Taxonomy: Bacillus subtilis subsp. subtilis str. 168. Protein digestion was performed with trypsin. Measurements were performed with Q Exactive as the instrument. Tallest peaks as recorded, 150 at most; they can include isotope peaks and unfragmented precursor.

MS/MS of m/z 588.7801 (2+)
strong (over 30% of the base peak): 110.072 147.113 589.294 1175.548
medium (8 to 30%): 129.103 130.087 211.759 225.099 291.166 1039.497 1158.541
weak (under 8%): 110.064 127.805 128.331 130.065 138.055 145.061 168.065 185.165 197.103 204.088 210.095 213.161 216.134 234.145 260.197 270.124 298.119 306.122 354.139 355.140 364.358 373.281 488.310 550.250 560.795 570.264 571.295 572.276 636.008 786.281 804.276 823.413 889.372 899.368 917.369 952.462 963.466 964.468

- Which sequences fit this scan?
  HSEYGN[Deamidated]DLLK, 0.95

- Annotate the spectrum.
  110.072	immonium H
129.103	y_1-18
130.087	y_1-17
147.113	y_1
197.103	a_2
225.099	b_2
260.197	y_2
354.139	b_3
373.281	y_3
488.310	y_4
786.281	b_7-18
804.276	b_7
823.413	y_7
889.372	a_8
899.368	b_8-18
917.369	b_8
952.462	y_8
1039.497	y_9

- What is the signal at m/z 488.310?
  Ion y_4 is the peak at m/z 488.310: the last 4 residues (DLLK), charge 1+.

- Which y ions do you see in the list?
  y1, y2, y3, y4, y7, y8 and y9.

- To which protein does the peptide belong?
  GMP synthase [glutamine-hydrolyzing] (guaA, P29727), residues 177 to 186.

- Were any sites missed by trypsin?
  Zero.